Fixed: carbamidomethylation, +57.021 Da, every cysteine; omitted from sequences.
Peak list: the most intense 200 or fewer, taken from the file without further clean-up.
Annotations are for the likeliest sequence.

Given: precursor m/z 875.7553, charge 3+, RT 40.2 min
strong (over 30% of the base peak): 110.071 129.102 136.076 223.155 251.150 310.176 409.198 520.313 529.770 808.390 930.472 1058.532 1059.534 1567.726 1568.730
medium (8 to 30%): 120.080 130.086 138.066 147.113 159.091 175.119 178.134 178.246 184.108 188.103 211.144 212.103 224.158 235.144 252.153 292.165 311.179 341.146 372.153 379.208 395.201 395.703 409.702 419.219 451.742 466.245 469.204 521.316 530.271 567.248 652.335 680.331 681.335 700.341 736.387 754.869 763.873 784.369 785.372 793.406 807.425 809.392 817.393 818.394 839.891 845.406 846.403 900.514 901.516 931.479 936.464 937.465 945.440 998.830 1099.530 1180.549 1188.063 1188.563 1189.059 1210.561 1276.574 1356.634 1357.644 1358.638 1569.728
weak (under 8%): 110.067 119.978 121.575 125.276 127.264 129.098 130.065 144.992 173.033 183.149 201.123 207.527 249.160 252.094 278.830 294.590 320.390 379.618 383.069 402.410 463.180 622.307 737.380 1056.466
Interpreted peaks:
  147.113 y1
  310.176 y2
  520.313 y4
  736.387 y6
  807.425 y7
  936.464 y8
  1099.530 y9
  1356.634 y11
  1567.726 y13
  784.369 y13++
  1188.063 y19++
  251.150 b2
  680.331 b5
  817.393 b6
  409.198 b6++
  930.472 b7
  1058.532 b8
  529.770 b8++
  763.873 b12++
  845.406 b13++
  945.440 b15++
  129.102 y1-H2O
  130.086 y1-NH3
  292.165 y2-H2O
  1210.561 y10-NH3
  839.891 y14-NH3++
  419.219 b3-H2O
  754.869 b12-H2O++
  223.155 a2
  652.335 a5
  183.149 int PL-CO
  184.108 int PN-CO
  211.144 int PL
  212.103 int PN
  341.146 int PNE
  372.153 int NEQ
  379.208 int HLQ
  469.204 int QPNE
  567.248 int WGWH
  110.071 imm H
  136.076 imm Y
  159.091 imm W
  224.158 a2 M+1
  252.153 b2 M+1
  311.179 y2 M+1
  409.702 b6++ M+1
  521.316 y4 M+1
  530.271 b8++ M+1
  681.335 b5 M+1
  818.394 b6 M+1
  931.479 b7 M+1
  937.465 y8 M+1
  1059.534 b8 M+1
  1188.563 y19++ M+1
  1189.059 y19++ M+2
  1357.644 y11 M+1
  1358.638 y11 M+2
  1568.730 y13 M+1
  1569.728 y13 M+2
Hits:
- HIWGWHLQPNEQYEASEPLYK - near certain
Mods: none | Chemical formula: C123H169N31O34 | Bonds covered: 13 of 20 | Precursor neutral mass: 2624.244 Da | Residues whose order the peaks leave open: H1-I2, W3-W5, P9-N10, E11-Q12, S16-E17, P18-L19

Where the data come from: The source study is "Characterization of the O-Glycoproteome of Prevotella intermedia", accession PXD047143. Source species: Prevotella intermedia ATCC 25611 = DSM 20706. Proteolytic enzyme: trypsin. Spectrometer: Orbitrap Fusion Lumos.